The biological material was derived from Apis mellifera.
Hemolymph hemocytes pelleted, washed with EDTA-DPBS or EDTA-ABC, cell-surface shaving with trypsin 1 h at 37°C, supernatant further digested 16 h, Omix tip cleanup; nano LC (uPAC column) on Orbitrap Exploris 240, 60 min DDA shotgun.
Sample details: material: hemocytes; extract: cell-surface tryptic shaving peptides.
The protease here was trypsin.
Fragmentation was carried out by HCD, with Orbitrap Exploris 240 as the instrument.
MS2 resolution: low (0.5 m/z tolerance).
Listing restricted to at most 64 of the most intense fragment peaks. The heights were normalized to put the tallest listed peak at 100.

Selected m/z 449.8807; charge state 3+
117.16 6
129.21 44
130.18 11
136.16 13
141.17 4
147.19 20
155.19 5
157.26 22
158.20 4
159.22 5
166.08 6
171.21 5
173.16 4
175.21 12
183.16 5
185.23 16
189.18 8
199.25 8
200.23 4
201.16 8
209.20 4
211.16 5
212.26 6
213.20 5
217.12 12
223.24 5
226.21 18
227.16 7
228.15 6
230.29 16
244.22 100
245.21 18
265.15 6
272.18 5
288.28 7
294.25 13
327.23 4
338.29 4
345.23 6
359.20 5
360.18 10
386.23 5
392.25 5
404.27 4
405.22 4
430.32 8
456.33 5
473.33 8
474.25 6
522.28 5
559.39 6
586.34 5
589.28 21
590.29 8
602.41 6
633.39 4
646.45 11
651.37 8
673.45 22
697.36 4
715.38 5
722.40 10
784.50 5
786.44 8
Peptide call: TKDEDISEADPK
Estimated confidence: 99%
Formula: C55H90N14O25
Precursor mass error: +0.1 ppm
Explained intensity: 42%
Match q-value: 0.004
From protein: Ectonucleoside triphosphate diphosphohydrolase 5 isoform X1 (LOC551373, A0A7M7MN89)
Protein's organism: Apis mellifera
Stretches of unproven order: T1-K2, E4-D5
Fragment ions: {"147.19": "y1 +K", "244.22": "y2 +P", "359.20": "y3 +D", "430.32": "y4 +A", "559.39": "y5 +E", "646.45": "y6 +S", "230.29": "b2 +TK", "345.23": "b3 +D", "589.28": "b5 +ED", "129.21": "y1-H2O", "226.21": "y2-H2O", "212.26": "b2-H2O", "327.23": "b3-H2O", "590.29": "b5+i"}